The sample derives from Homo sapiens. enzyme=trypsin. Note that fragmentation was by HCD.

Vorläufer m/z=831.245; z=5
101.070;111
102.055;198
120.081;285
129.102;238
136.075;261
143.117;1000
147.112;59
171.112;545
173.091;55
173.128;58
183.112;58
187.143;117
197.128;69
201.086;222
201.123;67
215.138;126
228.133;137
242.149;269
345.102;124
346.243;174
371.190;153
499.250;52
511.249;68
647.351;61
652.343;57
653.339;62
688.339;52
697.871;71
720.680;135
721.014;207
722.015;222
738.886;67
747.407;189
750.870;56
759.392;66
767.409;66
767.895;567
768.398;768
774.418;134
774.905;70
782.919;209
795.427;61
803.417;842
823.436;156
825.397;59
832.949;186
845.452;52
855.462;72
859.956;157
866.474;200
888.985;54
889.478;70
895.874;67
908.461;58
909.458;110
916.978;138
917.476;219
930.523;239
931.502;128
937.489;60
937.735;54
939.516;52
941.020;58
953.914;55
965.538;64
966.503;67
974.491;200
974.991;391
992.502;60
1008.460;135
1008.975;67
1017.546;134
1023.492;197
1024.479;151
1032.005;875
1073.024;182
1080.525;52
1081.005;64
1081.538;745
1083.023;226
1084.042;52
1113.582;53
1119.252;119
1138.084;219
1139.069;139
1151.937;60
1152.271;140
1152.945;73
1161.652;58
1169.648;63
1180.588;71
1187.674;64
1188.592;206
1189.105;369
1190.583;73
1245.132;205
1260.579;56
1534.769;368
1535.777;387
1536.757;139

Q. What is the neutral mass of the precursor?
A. Evaluating 5 × (m/z − 1.00728) gives 4151.189 Da.

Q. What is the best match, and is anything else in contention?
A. GIAEQTVVTLRNPNAVLTLVDDNLAPEYQKELWDAKK [0.99]

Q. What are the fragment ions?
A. 101.070 (Imm-Q), 102.055 (Imm-E), 129.102 (y1-H2O), 136.075 (Imm-Y), 143.117 (a2), 147.112 (y1), 171.112 (b2), 173.091 (int(AE-CO)), 173.128 (int(TV-CO)), 183.112 (int(TV-H2O)), 187.143 (int(TL-CO)), 197.128 (int(TL-H2O)), 201.086 (int(AE)), 201.123 (int(TV)), 215.138 (int(TL)), 228.133 (int(NL)), 242.149 (b3), 345.102 (int(DDN)), 346.243 (y3), 371.190 (b4), 499.250 (b5), 647.351 (y5), 688.339 (y17+++), 738.886 (b14-NH3++), 747.407 (b14++), 759.392 (y12-NH3++), 767.895 (y12++), 768.398 (y12++ 13C), 774.418 (b15-NH3++), 782.919 (b15++), 803.417 (y13++), 859.956 (y14++), 888.985 (b17++), 889.478 (y7), 908.461 (y15-NH3++), 916.978 (y15++), 917.476 (y15++ 13C), 930.523 (b18-H2O++), 939.516 (b18++), 974.491 (y16++), 974.991 (y16++ 13C), 1023.492 (y17-NH3++), 1032.005 (y17++), 1073.024 (y18-NH3++), 1081.538 (y18++), 1138.084 (y19++), 1151.937 (y30+++), 1152.271 (y30+++ 13C), 1188.592 (y20++), 1245.132 (y21++), 1534.769 (y12), 1535.777 (y12 13C)